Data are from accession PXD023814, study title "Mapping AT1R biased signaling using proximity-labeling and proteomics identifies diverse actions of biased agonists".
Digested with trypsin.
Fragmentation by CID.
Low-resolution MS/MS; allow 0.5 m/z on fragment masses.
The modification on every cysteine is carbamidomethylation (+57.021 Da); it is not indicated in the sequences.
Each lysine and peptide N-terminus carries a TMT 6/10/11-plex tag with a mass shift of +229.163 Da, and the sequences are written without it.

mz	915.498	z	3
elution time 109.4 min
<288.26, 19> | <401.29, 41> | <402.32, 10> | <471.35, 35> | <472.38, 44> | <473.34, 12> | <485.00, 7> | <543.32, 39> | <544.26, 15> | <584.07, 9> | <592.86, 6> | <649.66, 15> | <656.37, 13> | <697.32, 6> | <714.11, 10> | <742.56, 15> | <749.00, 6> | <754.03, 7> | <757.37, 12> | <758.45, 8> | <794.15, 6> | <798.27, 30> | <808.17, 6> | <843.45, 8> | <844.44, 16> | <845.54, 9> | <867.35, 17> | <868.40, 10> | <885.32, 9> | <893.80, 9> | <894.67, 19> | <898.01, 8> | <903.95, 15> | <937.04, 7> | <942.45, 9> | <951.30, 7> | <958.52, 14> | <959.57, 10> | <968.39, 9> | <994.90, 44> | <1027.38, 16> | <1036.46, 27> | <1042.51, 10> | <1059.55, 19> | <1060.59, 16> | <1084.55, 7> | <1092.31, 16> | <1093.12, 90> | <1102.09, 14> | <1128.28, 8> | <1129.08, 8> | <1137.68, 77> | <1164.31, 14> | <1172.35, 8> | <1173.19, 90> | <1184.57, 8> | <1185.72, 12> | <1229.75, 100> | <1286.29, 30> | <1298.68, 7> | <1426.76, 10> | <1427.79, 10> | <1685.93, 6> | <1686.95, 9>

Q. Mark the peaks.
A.
288.26  y2 +IR
401.29  y3 +I
472.38  y4 +A
543.32  y5 +A
656.37  y6 +L
757.37  y7 +T
844.44  y8 +S
958.52  y9 +N
1059.55  y10 +T
1137.68  y21++
1229.75  y23++ +AL
471.35  b3 +GAL
697.32  b5 +PE
867.35  b7 +GI
968.39  b8 +T
1184.57  b10 +SE
592.86  b10++
1426.76  b12 +LE
714.11  b12++
794.15  b13++ +C
1685.93  b14 +V
843.45  b14++
893.80  b15++ +T
994.90  b17++ +NS
1042.51  y10-NH3
1128.28  b20-H2O++
942.45  b16-H2O++ or b16-NH3++
402.32  y3 M+1
473.34  y4 M+1
544.26  y5 M+1
868.40  b7 M+1
959.57  y9 M+1
1060.59  y10 M+1
1427.79  b12 M+1

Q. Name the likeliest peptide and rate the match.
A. GALPEGITSELECVTNSTLAAIIR (99%)

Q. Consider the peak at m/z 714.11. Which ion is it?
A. The peak at m/z 714.11 is assigned to b12++, which represents the first 12 residues (GALPEGITSELE), charge 2+.

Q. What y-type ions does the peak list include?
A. y2, y3, y4, y5, y6, y7, y8, y9, y10, y21 and y23.

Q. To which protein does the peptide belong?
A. Actin-binding protein WASF3 (WASF3, Q9UPY6), residues 16 to 39.